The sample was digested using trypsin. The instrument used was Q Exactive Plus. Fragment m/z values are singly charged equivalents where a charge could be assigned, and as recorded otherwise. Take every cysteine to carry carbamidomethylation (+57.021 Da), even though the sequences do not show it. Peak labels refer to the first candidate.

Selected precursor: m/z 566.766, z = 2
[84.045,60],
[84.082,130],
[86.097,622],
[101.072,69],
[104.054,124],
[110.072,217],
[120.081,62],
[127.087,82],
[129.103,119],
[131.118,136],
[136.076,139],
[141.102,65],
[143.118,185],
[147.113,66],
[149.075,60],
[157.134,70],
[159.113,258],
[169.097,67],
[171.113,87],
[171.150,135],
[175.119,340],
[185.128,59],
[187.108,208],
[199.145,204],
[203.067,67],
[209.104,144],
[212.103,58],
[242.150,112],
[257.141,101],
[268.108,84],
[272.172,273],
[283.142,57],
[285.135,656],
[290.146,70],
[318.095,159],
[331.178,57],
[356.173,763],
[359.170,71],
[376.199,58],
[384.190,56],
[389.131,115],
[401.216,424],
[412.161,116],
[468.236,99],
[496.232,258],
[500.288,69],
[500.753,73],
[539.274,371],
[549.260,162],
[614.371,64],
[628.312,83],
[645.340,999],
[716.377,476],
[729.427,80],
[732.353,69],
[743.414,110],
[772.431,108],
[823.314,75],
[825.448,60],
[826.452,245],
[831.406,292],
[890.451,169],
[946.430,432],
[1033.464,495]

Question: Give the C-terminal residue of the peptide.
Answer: Arginine [R].

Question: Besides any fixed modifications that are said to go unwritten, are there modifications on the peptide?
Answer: No.

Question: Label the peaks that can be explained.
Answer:
y1+ +R	175.119
y5+	645.340
y6+ +A	716.377
y7+ +D	831.406
y8+ +D	946.430
y9+ +S	1033.464
b2+ +VS	187.108
y5-NH3+	628.312
b2-H2O+	169.097
a2+	159.113
internal SDD	318.095
internal SDDA	389.131
imm. E-H2O	84.045
imm. L/I	86.097
imm. M	104.054

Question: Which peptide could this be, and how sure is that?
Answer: VSDDAPLMER [very high, 99%]

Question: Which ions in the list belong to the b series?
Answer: b2.

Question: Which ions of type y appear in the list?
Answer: y1, y5, y6, y7, y8 and y9.